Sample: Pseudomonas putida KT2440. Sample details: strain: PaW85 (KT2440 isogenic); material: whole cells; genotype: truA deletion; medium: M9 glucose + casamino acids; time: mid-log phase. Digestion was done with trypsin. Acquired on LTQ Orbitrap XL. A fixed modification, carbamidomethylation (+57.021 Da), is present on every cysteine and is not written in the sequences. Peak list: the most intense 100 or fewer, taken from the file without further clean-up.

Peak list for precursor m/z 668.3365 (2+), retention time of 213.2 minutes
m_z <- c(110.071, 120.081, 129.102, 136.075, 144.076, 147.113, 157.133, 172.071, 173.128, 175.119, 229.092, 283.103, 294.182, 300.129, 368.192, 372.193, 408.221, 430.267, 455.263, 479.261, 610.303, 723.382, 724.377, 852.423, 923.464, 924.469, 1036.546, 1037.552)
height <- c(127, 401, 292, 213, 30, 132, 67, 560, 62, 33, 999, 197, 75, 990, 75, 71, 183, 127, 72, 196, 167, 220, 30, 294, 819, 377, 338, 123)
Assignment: NGGAIAELMANFK
Conf.: confident, 99%
Close rivals: none in contention
Theoretical neutral mass: 1334.6653 Da | Precursor error: -5.1 ppm | Intensity explained: 88% | Bonds covered: 11 of 12 | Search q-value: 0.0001 | Source protein: Threonine synthase (thrC, Q88MU7) | Protein's organism: Pseudomonas putida | Observed mass: 1334.658 Da | Stretches of unproven order: N1-G2
Peak annotations:
ion	m/z
F immonium	120.081
y1-H2O	129.102
a2	144.076
y1	147.113
b2	172.071
b3	229.092
b4-NH3	283.103
y2	294.182
b4	300.129
y3	408.221
y4	479.261
y5	610.303
y6	723.382
y7	852.423
y8	923.464
y8 iso1	924.469
y9	1036.546
y9 iso1	1037.552